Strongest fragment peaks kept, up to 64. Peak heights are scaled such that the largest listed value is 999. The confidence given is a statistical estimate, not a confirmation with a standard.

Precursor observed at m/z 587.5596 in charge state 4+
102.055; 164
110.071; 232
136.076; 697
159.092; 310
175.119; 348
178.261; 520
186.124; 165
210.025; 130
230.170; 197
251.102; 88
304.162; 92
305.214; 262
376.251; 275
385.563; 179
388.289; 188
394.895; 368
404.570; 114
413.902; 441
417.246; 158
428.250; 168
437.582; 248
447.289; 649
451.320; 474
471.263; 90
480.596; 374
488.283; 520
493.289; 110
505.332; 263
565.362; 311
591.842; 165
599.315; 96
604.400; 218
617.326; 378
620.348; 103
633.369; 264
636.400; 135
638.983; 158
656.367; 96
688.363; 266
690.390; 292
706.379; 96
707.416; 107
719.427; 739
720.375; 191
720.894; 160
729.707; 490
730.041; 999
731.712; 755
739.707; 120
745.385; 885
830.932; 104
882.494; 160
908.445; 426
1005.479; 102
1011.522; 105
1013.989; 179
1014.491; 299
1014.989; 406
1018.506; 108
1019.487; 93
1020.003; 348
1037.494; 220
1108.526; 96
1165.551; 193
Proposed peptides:
  AAWGK[TMTpro]IGGHGAEYGAEALER: very strong, 99%
Modifications: a TMTpro tag on K5
Chemical formula: C98[13C]7H160N28[15N]2O31
Theoretical neutral mass: 2346.2041 Da
Share of listed intensity explained: 40%
Bond coverage: 11 of 19
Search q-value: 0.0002
Measured neutral mass: 2346.209 Da
Residues the ladder does not order: A1-H9
Explained peaks:
- y(1), 175.119
- y(2), 304.162
- y(3), 417.246
- y(4), 488.283
- y(5), 617.326
- y(6), 688.363
- y(7), 745.385
- y(8), 908.445
- y(9), 1037.494
- y(10), 1108.526
- y(11), 1165.551
- b(9)(2+), 591.842
- b(9)(3+), 394.895
- b(10)(2+), 620.348
- b(10)(3+), 413.902
- b(11)(3+), 437.582
- b(12)(3+), 480.596
- y(5)-H2O, 599.315
- y(9)-H2O, 1019.487
- imm. E, 102.055
- imm. H, 110.071
- imm. Y, 136.076
- imm. W, 159.092
- tag ion, 305.214

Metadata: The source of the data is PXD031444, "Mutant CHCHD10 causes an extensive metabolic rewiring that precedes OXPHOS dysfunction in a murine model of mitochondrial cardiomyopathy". Origin (species): Mus musculus. Conditions of this sample: material: heart. Digestion was done with trypsin. Peptides were fragmented with HCD and the spectra were recorded on Orbitrap Fusion Lumos.